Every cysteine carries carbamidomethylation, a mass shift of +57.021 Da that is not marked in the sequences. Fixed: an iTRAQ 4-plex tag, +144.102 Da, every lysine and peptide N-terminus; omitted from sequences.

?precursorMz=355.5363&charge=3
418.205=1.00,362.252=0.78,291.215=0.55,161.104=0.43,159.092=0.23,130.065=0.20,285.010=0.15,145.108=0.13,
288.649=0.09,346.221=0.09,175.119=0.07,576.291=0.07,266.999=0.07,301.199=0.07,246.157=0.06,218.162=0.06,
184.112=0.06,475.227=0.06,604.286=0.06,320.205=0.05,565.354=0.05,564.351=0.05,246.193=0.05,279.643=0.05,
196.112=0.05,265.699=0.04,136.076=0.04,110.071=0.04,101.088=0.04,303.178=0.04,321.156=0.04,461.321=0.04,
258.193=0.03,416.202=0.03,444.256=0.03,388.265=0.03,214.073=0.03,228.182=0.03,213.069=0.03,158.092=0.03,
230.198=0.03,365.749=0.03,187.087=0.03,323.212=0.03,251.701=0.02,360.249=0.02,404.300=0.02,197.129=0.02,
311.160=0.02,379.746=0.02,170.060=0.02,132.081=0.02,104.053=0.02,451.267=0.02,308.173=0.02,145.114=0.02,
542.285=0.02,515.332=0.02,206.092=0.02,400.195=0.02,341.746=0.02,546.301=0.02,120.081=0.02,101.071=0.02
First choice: TGDWVAK
Assignment confidence: near certain
Monoisotopic mass: 1063.5906 Da; Error: -3.3 ppm; Share of listed intensity explained: 54%; Backbone bonds with an ion: 6 of 6; Protein: Isoaspartyl peptidase/L-asparaginase (Asrgl1, Q8C0M9); Species: Mus musculus
Explained peaks: 145.11 (intact tag), 159.09 (imm W), 218.16 (a1), 246.16 (b1), 291.22 (y1), 303.18 (b2), 362.25 (y2), 400.20 (b3-H2O), 418.21 (b3), 461.32 (y3), 576.29 (a4), 604.29 (b4)

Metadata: The origin of the sample is Mus musculus. Recorded for this sample: material: sperm; itraq mix: Cmtm4 knockout and wild type. Digestion enzyme: trypsin. The data come from Q Exactive.